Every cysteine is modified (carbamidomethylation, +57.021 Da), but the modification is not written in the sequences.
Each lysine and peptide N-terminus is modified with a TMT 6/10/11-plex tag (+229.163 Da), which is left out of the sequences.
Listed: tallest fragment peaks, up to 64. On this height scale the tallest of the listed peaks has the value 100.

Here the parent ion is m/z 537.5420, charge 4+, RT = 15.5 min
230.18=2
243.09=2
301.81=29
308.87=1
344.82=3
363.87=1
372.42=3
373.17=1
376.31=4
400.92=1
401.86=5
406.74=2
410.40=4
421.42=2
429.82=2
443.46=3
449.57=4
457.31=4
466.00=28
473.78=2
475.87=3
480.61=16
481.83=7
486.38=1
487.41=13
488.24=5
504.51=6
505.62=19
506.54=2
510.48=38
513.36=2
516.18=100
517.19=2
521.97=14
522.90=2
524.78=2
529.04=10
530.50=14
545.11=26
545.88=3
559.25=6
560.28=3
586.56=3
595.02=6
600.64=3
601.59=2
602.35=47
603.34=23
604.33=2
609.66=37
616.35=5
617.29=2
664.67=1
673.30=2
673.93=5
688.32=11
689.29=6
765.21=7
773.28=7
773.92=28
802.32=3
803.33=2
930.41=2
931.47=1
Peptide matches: {"EEAENQEEKPEK": "firm, 99%"}
Mods: only the fixed ones | Formula: C83[13C]12H154N19[15N]3O33 | Theoretical neutral mass: 2146.1362 Da | Cleavages seen: 8 of 11 | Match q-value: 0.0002 | Protein's organism: Homo sapiens | Measured neutral mass: 2146.139 Da | Stretches of unproven order: E1-A3, P10-E11
Labelled peaks: y(1)+ 376.31, y(3)+ 602.35, y(3)++ 301.81, y(4)++ 480.61, y(5)++ 545.11, y(6)++ 609.66, b(3)+ 559.25, b(4)+ 688.32, b(5)+ 802.32, b(6)+ 930.41, b(6)++ 466.00, y(8)+++ or y(2)-H2O+ 487.41, b(7)++ or y(9)+++ 530.50, b(3)+ isotope 560.28, y(3)+ isotope 603.34, b(4)+ isotope 689.29, b(6)+ isotope 931.47

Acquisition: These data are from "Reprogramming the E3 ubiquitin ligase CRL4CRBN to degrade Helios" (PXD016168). The sample was obtained from Homo sapiens. The sample: run type: fraction series; strain: Jurkat; material: cells; health: T-cell acute lymphoblastic leukemia cell line; time: 4 hours; tmt channels: vehicle (DMSO) x3, ALV1 1 µM, ALV2 1 µM; fraction: 1. The peptides come from proteins digested with trypsin. How were the spectra acquired? On Orbitrap Fusion Lumos, using CID. Low-resolution MS/MS; allow 0.5 m/z on fragment masses.